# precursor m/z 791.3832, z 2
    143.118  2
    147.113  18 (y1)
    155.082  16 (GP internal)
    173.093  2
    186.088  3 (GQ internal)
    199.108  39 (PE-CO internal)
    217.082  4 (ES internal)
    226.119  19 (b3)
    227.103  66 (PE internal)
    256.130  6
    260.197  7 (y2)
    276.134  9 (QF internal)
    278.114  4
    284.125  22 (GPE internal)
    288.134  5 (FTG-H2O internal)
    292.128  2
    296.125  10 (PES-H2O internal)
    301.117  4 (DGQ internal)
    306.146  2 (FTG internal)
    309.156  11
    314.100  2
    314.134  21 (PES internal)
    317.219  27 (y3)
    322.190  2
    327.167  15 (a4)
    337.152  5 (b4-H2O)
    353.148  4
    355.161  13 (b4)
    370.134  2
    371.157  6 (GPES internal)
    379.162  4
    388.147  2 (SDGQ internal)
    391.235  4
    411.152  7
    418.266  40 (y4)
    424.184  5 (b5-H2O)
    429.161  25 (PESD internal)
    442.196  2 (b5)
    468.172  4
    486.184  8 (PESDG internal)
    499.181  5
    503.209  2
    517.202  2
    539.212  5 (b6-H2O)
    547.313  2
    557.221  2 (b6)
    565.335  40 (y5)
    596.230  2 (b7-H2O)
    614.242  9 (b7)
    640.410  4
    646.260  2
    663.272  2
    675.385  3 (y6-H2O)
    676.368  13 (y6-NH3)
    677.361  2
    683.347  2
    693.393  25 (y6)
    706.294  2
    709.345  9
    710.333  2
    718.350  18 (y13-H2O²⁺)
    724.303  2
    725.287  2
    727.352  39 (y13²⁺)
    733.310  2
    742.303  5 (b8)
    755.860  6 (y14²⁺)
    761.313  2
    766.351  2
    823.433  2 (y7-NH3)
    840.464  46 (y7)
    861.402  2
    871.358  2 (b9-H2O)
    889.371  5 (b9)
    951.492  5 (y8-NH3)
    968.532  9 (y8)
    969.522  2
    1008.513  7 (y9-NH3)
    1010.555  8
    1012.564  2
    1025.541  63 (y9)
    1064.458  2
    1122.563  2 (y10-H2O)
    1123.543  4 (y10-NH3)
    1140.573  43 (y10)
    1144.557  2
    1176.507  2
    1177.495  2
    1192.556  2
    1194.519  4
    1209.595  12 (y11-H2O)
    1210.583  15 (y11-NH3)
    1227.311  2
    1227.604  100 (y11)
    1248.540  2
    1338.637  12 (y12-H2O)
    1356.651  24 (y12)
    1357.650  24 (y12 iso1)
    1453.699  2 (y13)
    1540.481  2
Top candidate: AGPESDGQFQFTGIK, probability 99%
Theoretical neutral mass: 1580.7471 Da
Mass error: +3.0 ppm
Bonds covered: 14 of 14
Residues whose order the peaks leave open: none

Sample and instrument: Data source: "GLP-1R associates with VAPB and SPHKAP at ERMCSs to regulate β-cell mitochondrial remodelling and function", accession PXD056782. Source organism: Rattus norvegicus. Sample details: material: beta cell line (insulinoma cells); extract: anti-FLAG co-immunoprecipitate, on-bead tryptic digest. Protease used: trypsin. Acquisition details: instrument Q Exactive, fragmentation HCD.